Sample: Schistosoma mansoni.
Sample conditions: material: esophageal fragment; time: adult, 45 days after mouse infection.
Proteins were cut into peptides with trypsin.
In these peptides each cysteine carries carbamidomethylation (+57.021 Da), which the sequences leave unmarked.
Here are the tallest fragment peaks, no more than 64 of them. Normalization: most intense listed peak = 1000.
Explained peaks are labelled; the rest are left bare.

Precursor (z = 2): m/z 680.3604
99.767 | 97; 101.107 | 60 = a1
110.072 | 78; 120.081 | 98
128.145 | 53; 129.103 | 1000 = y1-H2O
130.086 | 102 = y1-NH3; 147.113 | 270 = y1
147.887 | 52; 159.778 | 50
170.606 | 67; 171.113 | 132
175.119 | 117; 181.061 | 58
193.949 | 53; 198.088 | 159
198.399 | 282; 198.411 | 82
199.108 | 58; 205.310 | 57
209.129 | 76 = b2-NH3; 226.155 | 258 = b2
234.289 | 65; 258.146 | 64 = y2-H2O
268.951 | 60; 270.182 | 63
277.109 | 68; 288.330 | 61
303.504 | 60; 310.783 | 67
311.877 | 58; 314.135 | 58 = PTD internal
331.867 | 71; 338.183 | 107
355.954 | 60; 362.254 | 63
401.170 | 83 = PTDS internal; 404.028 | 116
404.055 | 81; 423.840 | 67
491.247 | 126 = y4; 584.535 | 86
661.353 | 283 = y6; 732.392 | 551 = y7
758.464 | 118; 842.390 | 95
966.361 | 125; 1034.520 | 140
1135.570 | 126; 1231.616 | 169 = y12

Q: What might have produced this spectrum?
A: KPTDSVAGLNTEK
Estimated confidence: 99%